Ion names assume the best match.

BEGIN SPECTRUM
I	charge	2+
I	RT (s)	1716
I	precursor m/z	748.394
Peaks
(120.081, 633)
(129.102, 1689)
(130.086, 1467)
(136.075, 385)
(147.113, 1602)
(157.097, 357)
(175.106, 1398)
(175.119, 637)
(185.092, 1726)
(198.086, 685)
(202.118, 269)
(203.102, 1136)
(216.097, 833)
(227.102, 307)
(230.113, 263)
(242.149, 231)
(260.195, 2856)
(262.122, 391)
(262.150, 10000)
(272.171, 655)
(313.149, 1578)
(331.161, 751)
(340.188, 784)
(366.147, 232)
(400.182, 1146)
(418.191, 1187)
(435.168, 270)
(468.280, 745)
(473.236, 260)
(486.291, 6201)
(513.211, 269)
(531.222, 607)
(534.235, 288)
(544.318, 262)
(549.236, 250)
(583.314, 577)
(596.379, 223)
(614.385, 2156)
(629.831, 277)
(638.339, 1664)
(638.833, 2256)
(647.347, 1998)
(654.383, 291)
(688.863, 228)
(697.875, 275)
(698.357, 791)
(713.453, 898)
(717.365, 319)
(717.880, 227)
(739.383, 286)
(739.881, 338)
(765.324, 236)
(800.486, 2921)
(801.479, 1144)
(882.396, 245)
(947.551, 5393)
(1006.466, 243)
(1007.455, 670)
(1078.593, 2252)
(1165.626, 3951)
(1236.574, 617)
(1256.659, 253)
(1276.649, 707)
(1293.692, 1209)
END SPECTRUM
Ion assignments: 147.113 y1; 260.195 y2; 486.291 y4; 614.385 y5; 713.453 y6; 800.486 y7; 947.551 y8; 1078.593 y9; 1165.626 y10; 583.314 y10^2; 1293.692 y11; 647.347 y11^2; 697.875 y12^2; 203.102 b2; 331.161 b3; 418.191 b4; 549.236 b5; 882.396 b8; 1236.574 b11; 129.102 y1-18; 130.086 y1-17; 468.280 y4-18; 596.379 y5-18; 1276.649 y11-17; 638.339 y11-18^2; 638.833 y11-17^2; 688.863 y12-18^2; 185.092 b2-18; 313.149 b3-18; 400.182 b4-18; 531.222 b5-18; 765.324 b7-18; 175.106 a2; 739.383 precursor-18^2; 739.881 precursor-17^2; 198.086 internal-QS-18; 202.118 internal-TQ-28; 216.097 internal-QS; 227.102 internal-PE; 230.113 internal-TQ; 340.188 internal-PEI; 366.147 internal-SMF; 120.081 immonium F
Proposed peptide: TTQSMFSVKPEIK (99%)
Modified residues: none; Chemical formula: C66H110N16O21S; Explained intensity: 76%; Source protein: Dolichyl-diphosphooligosaccharide--protein glycosyltransferase subunit 2 (NEZAVI_LOCUS12781, A0A9P0HLS2); Location: 520-532; Organism: Nezara viridula; Residues the ladder does not order: P10-E11

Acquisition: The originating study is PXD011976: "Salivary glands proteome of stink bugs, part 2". The sample was taken from Nezara viridula. Conditions of this sample: material: salivary glands; sex and stage: mature female; extract: soluble protein extract, trypsin digest. Enzymatic digestion was performed using trypsin. MS instrument: Q Exactive Plus.